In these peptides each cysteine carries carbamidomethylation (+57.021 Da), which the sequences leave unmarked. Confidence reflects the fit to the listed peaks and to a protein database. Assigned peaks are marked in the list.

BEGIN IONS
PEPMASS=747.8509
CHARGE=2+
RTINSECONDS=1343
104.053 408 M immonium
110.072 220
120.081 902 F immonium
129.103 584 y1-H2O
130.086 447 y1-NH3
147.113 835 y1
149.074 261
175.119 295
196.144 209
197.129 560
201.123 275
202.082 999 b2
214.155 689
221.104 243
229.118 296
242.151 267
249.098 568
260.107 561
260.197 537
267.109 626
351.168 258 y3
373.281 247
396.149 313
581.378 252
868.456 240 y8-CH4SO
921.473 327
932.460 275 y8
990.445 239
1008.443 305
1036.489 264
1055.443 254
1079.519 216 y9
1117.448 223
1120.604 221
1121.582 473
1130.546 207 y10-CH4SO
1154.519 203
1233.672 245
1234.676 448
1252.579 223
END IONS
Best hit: SNVDFGFTYLM[Oxidation]GK
Chance of being right: 0.90
Mods: oxidation on M11
Elemental formula: C68H99N15O21S
Bonds covered: 5 of 12
Protein: Long-chain fatty acid transport protein (VC_1043, Q9KT62)
Precursor neutral mass: 1493.687 Da
Order taken from the database: S1-N2, V3-D4, G6-L10, M11-G12

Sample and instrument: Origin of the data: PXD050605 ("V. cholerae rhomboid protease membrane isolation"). The sample derives from Vibrio cholerae O1 biovar El Tor str. N16961. Conditions of this sample: strain: N16961; material: membrane fraction; fraction: gel band 10. Proteins were proteolysed with trypsin. MS/MS acquired on Orbitrap Fusion Lumos.